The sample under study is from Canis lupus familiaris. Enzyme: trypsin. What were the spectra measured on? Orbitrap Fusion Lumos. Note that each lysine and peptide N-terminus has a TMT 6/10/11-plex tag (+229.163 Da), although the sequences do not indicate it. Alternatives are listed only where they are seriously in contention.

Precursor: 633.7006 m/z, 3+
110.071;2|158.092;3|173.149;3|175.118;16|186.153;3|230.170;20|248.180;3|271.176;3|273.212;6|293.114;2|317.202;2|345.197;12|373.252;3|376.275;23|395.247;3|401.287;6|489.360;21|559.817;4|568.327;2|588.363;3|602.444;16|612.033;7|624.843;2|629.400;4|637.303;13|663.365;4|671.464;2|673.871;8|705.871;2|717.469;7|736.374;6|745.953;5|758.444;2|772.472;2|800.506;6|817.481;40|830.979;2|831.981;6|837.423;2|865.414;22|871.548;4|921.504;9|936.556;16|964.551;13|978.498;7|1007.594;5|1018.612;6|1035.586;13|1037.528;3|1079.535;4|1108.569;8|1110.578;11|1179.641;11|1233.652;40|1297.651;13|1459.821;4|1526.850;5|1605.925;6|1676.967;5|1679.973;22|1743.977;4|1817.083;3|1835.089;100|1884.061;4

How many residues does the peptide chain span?
The peptide has 10 residues.

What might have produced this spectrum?
DKDFAM[Oxidation]DIIK
Conf.: 99%
Not ruled out: none

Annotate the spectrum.
ion	m/z
whole tag	230.170
a1+	317.202
b1+	345.197
y1+	376.275
y2+	489.360
y3+	602.444
b8++	705.871
y4+	717.469
y5-CH4SO+	800.506
b3+	817.481
y6-CH4SO+	871.548
a4+	936.556
b4+	964.551
a5+	1007.594
y7-CH4SO+	1018.612
b5+	1035.586
b7-CH4SO+	1233.652
b7+	1297.651
b9-CH4SO+	1459.821

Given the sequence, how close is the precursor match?
m/z calculated: 633.7003. Resulting error: +0.4 ppm.